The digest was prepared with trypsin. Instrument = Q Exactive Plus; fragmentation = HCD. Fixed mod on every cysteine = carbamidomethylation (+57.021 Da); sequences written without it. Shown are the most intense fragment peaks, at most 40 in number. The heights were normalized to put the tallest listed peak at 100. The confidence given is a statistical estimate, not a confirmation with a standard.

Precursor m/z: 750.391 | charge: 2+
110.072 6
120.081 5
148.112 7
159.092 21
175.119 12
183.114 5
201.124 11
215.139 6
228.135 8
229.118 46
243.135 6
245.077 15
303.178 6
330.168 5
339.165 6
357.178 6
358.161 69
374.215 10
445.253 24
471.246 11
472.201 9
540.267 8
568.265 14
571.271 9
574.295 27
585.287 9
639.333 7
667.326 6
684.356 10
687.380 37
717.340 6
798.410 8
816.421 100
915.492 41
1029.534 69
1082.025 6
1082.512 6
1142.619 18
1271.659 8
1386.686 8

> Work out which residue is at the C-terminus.
Arginine, R.

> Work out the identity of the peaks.
175.12	y1 +R
303.18	y2 +Q
374.22	y3 +A
445.25	y4 +A
574.30	y5 +E
687.38	y6 +L
816.42	y7 +E
915.49	y8 +V
1029.53	y9 +N
1142.62	y10 +L
1271.66	y11 +E
1386.69	y12 +D
229.12	b2 +ID
358.16	b3 +E
471.25	b4 +L
585.29	b5 +N
684.36	b6 +V
798.41	y7-H2O
568.27	b5-NH3
667.33	b6-NH3
201.12	a2
330.17	a3
215.14	EL-CO internal
228.14	LN internal
243.14	EL internal
245.08	DE internal
339.17	ELN-H2O internal
357.18	ELN internal
472.20	DELN internal

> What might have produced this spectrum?
IDELNVELEAAQR
ID confidence: confident